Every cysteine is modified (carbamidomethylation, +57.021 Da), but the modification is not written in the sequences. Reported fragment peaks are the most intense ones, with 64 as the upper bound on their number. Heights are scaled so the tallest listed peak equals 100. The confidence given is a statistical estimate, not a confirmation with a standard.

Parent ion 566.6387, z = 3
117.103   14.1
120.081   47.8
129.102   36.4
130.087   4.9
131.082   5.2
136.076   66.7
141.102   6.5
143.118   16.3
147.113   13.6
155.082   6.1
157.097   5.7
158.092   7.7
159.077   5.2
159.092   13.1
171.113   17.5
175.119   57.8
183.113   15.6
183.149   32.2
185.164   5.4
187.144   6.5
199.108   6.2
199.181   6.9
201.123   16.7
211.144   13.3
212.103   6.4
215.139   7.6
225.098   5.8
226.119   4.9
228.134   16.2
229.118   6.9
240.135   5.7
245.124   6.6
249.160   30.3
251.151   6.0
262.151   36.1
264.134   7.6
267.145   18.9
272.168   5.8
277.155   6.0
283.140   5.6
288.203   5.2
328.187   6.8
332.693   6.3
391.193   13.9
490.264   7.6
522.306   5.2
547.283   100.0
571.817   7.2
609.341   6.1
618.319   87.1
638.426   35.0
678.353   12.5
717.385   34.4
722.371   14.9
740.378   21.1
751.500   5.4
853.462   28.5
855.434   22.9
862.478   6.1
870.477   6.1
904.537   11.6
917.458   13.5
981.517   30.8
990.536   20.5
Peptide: ASLIHSMLQVAGVESR
Probability: 0.99
Elemental formula: C72H124N22O23S
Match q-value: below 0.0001
Source protein: Conserved domain protein (MXAN_1193, Q1DD21)
Residues: 908-923
Measured neutral mass: 1696.894 Da
Residues whose order the peaks leave open: A1-S2, L3-H5
Marked peaks:
117.103   14.1 [?]
120.081   47.8 [?]
129.102   36.4 [int GV-CO]
130.087   4.9 [?]
131.082   5.2 [a(2)+]
136.076   66.7 [?]
141.102   6.5 [?]
143.118   16.3 [int VA-CO]
147.113   13.6 [?]
155.082   6.1 [?]
157.097   5.7 [int GV]
158.092   7.7 [y(1)-NH3+]
159.077   5.2 [b(2)+]
159.092   13.1 [?]
171.113   17.5 [int VA]
175.119   57.8 [y(1)+]
183.113   15.6 [int SL-H2O]
183.149   32.2 [?]
185.164   5.4 [?]
187.144   6.5 [?]
199.108   6.2 [?]
199.181   6.9 [?]
201.123   16.7 [int SL]
211.144   13.3 [?]
212.103   6.4 [?]
215.139   7.6 [?]
225.098   5.8 [int HS]
226.119   4.9 [?]
228.134   16.2 [int QV]
229.118   6.9 [int VE]
240.135   5.7 [?]
245.124   6.6 [y(2)-NH3+]
249.160   30.3 [?]
251.151   6.0 [int IH]
262.151   36.1 [y(2)+]
264.134   7.6 [?]
267.145   18.9 [?]
272.168   5.8 [?]
277.155   6.0 [?]
283.140   5.6 [?]
288.203   5.2 [?]
328.187   6.8 [?]
332.693   6.3 [?]
391.193   13.9 [y(3)+]
490.264   7.6 [y(4)+]
522.306   5.2 [b(5)+]
547.283   100.0 [y(5)+]
571.817   7.2 [?]
609.341   6.1 [b(6)+]
618.319   87.1 [y(6)+]
638.426   35.0 [?]
678.353   12.5 [?]
717.385   34.4 [y(7)+]
722.371   14.9 [b(7)-H2O+]
740.378   21.1 [b(7)+]
751.500   5.4 [?]
853.462   28.5 [b(8)+]
855.434   22.9 [?]
862.478   6.1 [?]
870.477   6.1 [?]
904.537   11.6 [?]
917.458   13.5 [?]
981.517   30.8 [b(9)+]
990.536   20.5 [?]

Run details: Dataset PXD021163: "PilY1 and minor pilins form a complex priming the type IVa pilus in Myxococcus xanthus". Organism of origin: Myxococcus xanthus DK 1622. Recorded for this sample: strain: DK1622 derivative. The sample was digested using trypsin. The mass spectrometer was Q Exactive.